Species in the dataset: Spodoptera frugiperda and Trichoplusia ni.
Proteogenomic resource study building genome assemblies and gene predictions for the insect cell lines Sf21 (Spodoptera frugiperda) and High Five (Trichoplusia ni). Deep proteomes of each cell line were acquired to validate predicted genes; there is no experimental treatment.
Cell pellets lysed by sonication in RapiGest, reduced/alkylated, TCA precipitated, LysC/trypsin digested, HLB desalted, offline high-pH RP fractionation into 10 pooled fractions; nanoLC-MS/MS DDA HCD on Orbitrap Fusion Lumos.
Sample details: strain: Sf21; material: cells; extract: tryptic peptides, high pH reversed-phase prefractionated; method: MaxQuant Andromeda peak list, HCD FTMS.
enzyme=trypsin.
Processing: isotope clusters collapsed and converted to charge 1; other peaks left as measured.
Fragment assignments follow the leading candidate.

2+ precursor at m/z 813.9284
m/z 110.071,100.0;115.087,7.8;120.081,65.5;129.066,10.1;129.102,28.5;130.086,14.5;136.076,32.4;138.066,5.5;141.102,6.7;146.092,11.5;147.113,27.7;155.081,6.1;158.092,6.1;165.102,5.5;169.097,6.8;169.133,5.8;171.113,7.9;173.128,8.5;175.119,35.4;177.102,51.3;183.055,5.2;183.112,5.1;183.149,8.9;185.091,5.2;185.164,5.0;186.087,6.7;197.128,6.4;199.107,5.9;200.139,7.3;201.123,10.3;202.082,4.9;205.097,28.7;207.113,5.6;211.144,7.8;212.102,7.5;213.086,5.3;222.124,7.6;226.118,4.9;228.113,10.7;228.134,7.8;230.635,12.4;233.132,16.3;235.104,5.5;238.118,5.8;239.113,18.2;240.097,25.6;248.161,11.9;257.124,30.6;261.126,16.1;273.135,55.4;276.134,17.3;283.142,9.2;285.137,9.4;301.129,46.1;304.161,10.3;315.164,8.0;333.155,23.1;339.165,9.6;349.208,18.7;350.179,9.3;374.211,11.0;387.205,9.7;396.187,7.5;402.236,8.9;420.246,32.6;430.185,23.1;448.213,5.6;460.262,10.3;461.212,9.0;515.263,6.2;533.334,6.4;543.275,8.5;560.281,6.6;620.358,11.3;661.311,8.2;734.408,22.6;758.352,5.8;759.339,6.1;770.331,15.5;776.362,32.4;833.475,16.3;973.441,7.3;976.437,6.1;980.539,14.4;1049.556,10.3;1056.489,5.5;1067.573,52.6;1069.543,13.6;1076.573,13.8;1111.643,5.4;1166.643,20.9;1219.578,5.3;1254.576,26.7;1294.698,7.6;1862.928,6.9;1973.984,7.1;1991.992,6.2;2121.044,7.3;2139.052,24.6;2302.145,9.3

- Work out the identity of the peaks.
  147.113 = y1 +K; 248.161 = y2 +T; 349.208 = y3 +T; 420.246 = y4 +A; 533.334 = y5 +I; 620.358 = y6 +S; 734.408 = y7 +N; 833.475 = y8 +V; 980.539 = y9 +F; 1067.573 = y10 +S; 1166.643 = y11 +V; 1294.698 = y12 +Q; 205.097 = b2 +GF; 333.155 = b3 +Q; 461.212 = b4 +Q; 560.281 = b5 +V; 129.102 = y1-18; 130.086 = y1-17; 402.236 = y4-18; 1049.556 = y10-18; 177.102 = a2; 315.164 = int(QVS); 120.081 = imm(F)

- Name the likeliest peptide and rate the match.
  GFQQVSFVNSIATTK (confidence 0.99)

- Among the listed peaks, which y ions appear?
  y1, y2, y3, y4, y5, y6, y7, y8, y9, y10, y11 and y12.

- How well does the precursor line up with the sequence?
  The theoretical value, m/z 813.9279, yields a relative error of +0.6 ppm.

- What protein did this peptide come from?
  DNA topoisomerase 2 (LOC118272495, A0A2H1VFE3, Spodoptera frugiperda), residues 315 to 329 (not unique: other genes encoding it, 1).